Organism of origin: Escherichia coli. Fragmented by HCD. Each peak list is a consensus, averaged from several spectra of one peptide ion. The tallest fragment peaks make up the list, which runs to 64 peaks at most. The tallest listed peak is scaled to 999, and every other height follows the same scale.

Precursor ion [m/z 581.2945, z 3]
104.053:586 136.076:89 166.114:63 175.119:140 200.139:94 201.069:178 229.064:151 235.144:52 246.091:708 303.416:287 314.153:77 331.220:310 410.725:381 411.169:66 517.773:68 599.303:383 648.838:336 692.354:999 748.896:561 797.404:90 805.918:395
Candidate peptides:
1. MNISVYVDNLFDRR [99%]
Mods: none | Intensity explained: 87% | Backbone bonds with an ion: 9 of 13
Fragment matches:
104.053 586 imm M
136.076 89 imm Y
166.114 63 y2++
175.119 140 y1+
200.139 94 ?
201.069 178 ?
229.064 151 b2-NH3+
235.144 52 ?
246.091 708 b2+
303.416 287 ?
314.153 77 ?
331.220 310 y2+
410.725 381 y6++
411.169 66 ?
517.773 68 y8++
599.303 383 y9++
648.838 336 y10++
692.354 999 y11++
748.896 561 y12++
797.404 90 y13-NH3++
805.918 395 y13++